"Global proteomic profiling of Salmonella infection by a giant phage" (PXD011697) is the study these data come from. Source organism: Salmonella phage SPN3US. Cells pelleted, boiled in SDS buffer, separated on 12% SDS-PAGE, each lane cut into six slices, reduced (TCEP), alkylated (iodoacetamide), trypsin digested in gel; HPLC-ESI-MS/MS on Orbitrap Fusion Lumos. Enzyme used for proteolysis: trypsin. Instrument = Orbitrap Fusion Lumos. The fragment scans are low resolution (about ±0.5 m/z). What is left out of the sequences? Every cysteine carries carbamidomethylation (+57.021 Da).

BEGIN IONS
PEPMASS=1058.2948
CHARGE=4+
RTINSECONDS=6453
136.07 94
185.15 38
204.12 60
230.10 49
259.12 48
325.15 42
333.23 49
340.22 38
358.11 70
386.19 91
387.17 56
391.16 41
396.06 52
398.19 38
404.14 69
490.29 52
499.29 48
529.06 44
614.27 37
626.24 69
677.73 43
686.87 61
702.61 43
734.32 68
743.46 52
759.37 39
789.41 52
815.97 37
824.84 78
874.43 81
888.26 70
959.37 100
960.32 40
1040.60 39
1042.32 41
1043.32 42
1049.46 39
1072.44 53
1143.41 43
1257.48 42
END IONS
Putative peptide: EEVMLTCRPGQALYVINPSTLVQYPLNAIAEQQVAEGK (90%)
Modified residues: only the fixed ones
Molecular formula: C186H301N49O59S2
Calculated monoisotopic mass: 4229.1501 Da
Precursor error: +0.0 ppm
Share of listed intensity explained: 49%
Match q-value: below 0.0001
Measured neutral mass: 4229.150 Da
Fragment matches: 136.07 is imm(Y), 204.12 is y2, 259.12 is b2, 333.23 is y3, 358.11 is b3, 404.14 is y4, 686.87 is b12^2+, 743.46 is b13^2+, 759.37 is y7, 824.84 is b14^2+, 874.43 is b15^2+, 888.26 is y8, 959.37 is y9, 960.32 is y9 iso1, 1072.44 is y10, 1143.41 is y11, 1257.48 is y12